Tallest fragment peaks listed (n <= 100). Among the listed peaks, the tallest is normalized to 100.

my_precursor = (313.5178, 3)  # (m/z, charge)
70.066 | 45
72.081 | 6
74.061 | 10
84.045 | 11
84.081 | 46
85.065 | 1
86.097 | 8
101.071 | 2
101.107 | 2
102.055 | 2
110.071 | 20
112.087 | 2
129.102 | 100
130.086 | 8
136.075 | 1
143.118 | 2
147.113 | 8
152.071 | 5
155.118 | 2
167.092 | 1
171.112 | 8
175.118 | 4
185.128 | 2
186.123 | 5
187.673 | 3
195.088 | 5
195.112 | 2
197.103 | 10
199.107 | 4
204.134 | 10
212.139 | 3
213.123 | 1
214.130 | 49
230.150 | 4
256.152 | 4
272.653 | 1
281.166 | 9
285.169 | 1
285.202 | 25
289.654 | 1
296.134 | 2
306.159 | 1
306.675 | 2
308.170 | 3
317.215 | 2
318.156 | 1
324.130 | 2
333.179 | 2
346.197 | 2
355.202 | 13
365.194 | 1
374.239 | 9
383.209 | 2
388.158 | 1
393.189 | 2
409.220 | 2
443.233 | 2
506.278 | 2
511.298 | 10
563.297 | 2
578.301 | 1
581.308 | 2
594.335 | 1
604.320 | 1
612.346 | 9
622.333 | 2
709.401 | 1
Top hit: TKPTHGIGK (0.99)
Modifications: none; Elemental formula: C41H71N13O12; Monoisotopic mass: 937.5345 Da; Precursor error: -3.1 ppm; Bond coverage: 7 of 8; Species: Homo sapiens; Precursor neutral mass: 937.532 Da; Order not shown by the fragments: T1-K2
Fragment ions:
| m/z | ion |
|---|---|
| 70.066 | imm P |
| 74.061 | y(1)(2+) |
| 84.081 | imm K-NH3 |
| 86.097 | imm L/I |
| 101.107 | imm K |
| 110.071 | imm H |
| 129.102 | y(1)-H2O |
| 130.086 | y(1)-NH3 |
| 147.113 | y(1) |
| 186.123 | y(2)-H2O |
| 204.134 | y(2) |
| 212.139 | b(2)-H2O |
| 213.123 | b(2)-NH3 |
| 230.150 | b(2) |
| 256.152 | y(5)(2+) |
| 296.134 | THG internal |
| 306.675 | y(6)(2+) |
| 308.170 | HGI internal |
| 317.215 | y(3) |
| 346.197 | y(7)-H2O(2+) |
| 355.202 | y(7)(2+) |
| 365.194 | HGIG internal |
| 374.239 | y(4) |
| 393.189 | PTHG internal |
| 409.220 | THGI internal |
| 511.298 | y(5) |
| 563.297 | PTHGIG internal |
| 594.335 | y(6)-H2O |
| 604.320 | b(6)-H2O |
| 612.346 | y(6) |
| 622.333 | b(6) |
| 709.401 | y(7) |

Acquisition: The origin of the sample is Homo sapiens. Digestion of the proteins employed trypsin. The spectra were recorded with HCD fragmentation.